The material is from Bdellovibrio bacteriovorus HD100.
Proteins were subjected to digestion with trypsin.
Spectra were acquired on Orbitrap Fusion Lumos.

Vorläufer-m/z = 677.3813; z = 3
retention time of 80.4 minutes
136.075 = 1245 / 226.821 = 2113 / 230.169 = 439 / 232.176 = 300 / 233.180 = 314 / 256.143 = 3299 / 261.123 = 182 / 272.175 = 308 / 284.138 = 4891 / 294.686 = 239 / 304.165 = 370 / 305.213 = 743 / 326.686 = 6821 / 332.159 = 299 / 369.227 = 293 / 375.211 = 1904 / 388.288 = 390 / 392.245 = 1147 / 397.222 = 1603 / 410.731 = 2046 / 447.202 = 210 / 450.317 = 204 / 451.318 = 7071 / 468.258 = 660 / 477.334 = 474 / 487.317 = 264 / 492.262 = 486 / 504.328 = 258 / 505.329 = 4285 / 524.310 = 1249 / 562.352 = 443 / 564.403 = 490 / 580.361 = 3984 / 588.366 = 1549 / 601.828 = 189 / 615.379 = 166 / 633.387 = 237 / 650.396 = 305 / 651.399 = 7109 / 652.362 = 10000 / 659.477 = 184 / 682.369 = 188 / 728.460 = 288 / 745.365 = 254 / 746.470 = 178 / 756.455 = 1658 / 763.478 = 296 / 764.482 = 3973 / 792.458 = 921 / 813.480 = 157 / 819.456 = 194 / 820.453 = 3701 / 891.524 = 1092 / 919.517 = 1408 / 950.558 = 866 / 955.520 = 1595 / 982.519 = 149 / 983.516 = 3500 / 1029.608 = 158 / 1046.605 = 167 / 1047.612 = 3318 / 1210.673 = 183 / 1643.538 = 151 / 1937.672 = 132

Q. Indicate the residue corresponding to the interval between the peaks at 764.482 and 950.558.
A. The gap equals 186.076 and corresponds to tryptophan (W), which has a residue mass of 186.079.

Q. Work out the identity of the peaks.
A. 451.32 [y1 +K[TMTpro]], 580.36 [y2 +E], 651.40 [y3 +A], 764.48 [y4 +L], 950.56 [y5 +W], 1047.61 [y6 +P], 524.31 [y6++], 1210.67 [y7 +Y], 392.25 [b1 +[TMTpro]-S], 505.33 [b2 +I], 652.36 [b3 +M[Oxidation]], 820.45 [b5 +PA], 983.52 [b6 +Y], 562.35 [y2-H2O], 633.39 [y3-H2O], 746.47 [y4-H2O], 1029.61 [y6-H2O], 487.32 [b2-H2O], 588.37 [b3-CH4SO], 756.46 [b5-CH4SO], 919.52 [b6-CH4SO], 477.33 [a2], 792.46 [a5], 955.52 [a6], 256.14 [int PW-CO], 261.12 [int YP], 284.14 [int PW], 332.16 [int PAY], 397.22 [int PWL], 447.20 [int YPW], 468.26 [int PWLA], 136.08 [imm(Y)], 305.21 [cleaved tag]

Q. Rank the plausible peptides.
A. [TMTpro]-SIM[Oxidation]PAYPWLAEK[TMTpro] - 99%

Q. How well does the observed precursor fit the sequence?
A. The theoretical m/z is 677.3807, which gives an error of +0.8 ppm.